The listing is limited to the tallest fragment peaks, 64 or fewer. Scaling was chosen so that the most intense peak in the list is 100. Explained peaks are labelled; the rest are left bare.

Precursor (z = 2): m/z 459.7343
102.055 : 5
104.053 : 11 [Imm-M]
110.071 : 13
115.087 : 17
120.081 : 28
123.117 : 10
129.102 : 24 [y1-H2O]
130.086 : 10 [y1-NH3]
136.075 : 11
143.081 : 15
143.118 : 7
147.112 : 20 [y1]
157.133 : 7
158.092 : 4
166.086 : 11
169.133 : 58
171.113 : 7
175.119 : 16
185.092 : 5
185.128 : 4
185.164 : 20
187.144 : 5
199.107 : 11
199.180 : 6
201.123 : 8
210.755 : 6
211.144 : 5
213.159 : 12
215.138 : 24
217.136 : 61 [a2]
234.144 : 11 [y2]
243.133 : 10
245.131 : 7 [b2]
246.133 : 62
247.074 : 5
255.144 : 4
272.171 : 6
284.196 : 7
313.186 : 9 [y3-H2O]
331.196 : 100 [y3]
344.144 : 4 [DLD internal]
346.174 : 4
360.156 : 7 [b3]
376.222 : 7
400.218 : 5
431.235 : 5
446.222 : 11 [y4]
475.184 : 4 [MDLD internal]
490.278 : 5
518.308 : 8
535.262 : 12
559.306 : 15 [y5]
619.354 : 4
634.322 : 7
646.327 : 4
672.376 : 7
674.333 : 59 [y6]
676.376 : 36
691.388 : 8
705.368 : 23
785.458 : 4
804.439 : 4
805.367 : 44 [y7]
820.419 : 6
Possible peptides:
1. IMDLDPSK (firm)
PTMs: none
Calculated monoisotopic mass: 917.4528 Da
Mass error: +1.3 ppm
Explained intensity: 41%
Backbone bonds with an ion: 7 of 7
Source protein: acetyl-CoA C-acetyltransferase (LOC116304251, A0A6P8IS66)
Location: 360-367
Observed mass: 917.454 Da
Residues the ladder does not order: none

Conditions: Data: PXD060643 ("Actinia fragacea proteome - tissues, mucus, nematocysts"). Sample organism: Actinia fragacea. Recorded for this sample: material: nematocysts; extract: SDT buffer protein extract, trypsin digest. The proteins had been digested by trypsin. Instrument: Q Exactive HF.